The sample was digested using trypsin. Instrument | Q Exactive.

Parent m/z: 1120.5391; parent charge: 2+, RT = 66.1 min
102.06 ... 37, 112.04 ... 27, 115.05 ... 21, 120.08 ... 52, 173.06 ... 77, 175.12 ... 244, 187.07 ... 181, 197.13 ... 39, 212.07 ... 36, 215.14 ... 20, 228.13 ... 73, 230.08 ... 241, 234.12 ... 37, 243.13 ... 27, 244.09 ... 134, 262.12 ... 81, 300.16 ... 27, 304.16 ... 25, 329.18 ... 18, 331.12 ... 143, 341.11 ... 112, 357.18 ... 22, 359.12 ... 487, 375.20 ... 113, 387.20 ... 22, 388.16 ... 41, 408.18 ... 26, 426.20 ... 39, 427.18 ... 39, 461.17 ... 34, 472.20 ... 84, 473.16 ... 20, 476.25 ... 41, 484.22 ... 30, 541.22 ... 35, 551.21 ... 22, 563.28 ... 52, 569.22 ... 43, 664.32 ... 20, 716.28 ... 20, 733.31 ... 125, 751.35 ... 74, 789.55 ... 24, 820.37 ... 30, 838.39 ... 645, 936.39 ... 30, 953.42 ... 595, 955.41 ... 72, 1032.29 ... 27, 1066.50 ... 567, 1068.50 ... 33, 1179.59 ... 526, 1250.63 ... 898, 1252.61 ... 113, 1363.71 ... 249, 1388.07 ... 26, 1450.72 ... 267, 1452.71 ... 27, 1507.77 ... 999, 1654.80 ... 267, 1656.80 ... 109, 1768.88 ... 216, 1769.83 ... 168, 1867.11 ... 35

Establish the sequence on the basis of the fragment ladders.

For precursor m/z 1120.5391 and charge 2+: neutral mass 2239.064 Da.

y series, C-terminal end first, starting from the mass of water plus a proton (19.018):
y1 175.12: +156.10 = R
y2 304.16: +129.04 = E
y3 375.20: +71.04 = A
y4 476.25: +101.05 = T
y5 563.28: +87.03 = S
y6 664.32: +101.04 = T
y7 751.35: +87.03 = S
y8 838.39: +87.04 = S
y9 953.42: +115.03 = D
y10 1066.50: +113.08 = L/I
y11 1179.59: +113.09 = L/I
y12 1250.63: +71.04 = A
y13 1363.71: +113.08 = L/I
y15 1507.77: +144.06 = maybe G + S; order not shown
y17 1768.88: +261.11 = maybe F + N; order not shown
MH+ exceeds the last y ion by 471.19, corresponding to a gap of unknown composition

b ions, from the N-terminus, starting at a proton (1.007):
b2 173.06: +172.05 = maybe D + G; order not shown
b3 230.08: +57.02 = G
b4 359.12: +129.04 = E
b5 472.20: +113.08 = L/I
b7 733.31: +261.11 = maybe F + N; order not shown

Putting the steps together: [gap 172.05]GEL[gap 261.11][gap 144.06]LALLDSSTSTAER. This is not a full sequence. Each L may be isoleucine.

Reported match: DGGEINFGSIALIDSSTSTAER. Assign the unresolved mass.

DG accounts for the 172.05 gap (calc. 172.048).
NF accounts for the 261.11 gap (calc. 261.111).
GS accounts for the 144.06 gap (calc. 144.053).
The peptide's calculated mass is 2239.060 Da.

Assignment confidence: 0.99
Ions assigned:
| m/z | ion |
|---|---|
| 102.06 | imm. E |
| 115.05 | internal GG |
| 120.08 | imm. F |
| 173.06 | b2 |
| 175.12 | y1 |
| 187.07 | internal GE |
| 212.07 | b3-H2O |
| 215.14 | internal EI-CO |
| 228.13 | internal IN |
| 230.08 | b3 |
| 234.12 | internal NF-CO |
| 243.13 | internal EI |
| 244.09 | internal GGE |
| 262.12 | internal NF |
| 300.16 | internal GEI |
| 304.16 | y2 |
| 329.18 | internal GSIA |
| 331.12 | a4 |
| 341.11 | b4-H2O |
| 357.18 | internal EIN |
| 359.12 | b4 |
| 375.20 | y3 |
| 472.20 | b5 |
| 476.25 | y4 |
| 563.28 | y5 |
| 569.22 | b6-NH3 |
| 664.32 | y6 |
| 716.28 | b7-NH3 |
| 733.31 | b7 |
| 751.35 | y7 |
| 820.37 | y8-H2O |
| 838.39 | y8 |
| 936.39 | y9-NH3 |
| 953.42 | y9 |
| 1066.50 | y10 |
| 1179.59 | y11 |
| 1250.63 | y12 |
| 1363.71 | y13 |
| 1450.72 | y14 |
| 1507.77 | y15 |
| 1768.88 | y17 |